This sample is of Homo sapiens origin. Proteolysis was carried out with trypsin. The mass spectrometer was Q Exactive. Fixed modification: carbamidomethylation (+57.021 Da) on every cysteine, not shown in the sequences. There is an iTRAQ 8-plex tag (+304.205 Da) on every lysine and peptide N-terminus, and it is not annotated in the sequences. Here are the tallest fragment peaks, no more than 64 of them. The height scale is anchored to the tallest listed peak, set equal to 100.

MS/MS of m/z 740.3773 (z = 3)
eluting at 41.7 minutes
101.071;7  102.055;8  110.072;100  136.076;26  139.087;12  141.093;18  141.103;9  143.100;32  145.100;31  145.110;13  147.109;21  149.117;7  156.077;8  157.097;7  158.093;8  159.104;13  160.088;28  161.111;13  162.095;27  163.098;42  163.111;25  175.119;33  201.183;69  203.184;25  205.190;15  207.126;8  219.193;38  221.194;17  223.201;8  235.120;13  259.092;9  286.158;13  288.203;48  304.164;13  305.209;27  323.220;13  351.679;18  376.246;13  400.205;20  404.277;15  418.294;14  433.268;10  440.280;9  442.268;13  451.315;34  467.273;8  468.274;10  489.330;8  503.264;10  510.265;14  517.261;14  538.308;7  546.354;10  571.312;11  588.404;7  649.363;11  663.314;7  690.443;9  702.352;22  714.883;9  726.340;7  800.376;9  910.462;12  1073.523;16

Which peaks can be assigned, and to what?
175.12 y(1) | 510.27 y(4) | 726.34 y(6) | 910.46 y(8) | 1073.52 y(9) | 442.27 b(1) | 571.31 b(2) | 286.16 b(2)(2+) | 702.35 b(3) | 351.68 b(3)(2+) | 400.21 b(4)(2+) | 517.26 b(6)(2+) | 158.09 y(1)-NH3 | 102.06 immonium E | 110.07 immonium H | 136.08 immonium Y | 305.21 intact tag

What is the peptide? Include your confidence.
1) HEMPPHIYAITDTAYR [near certain]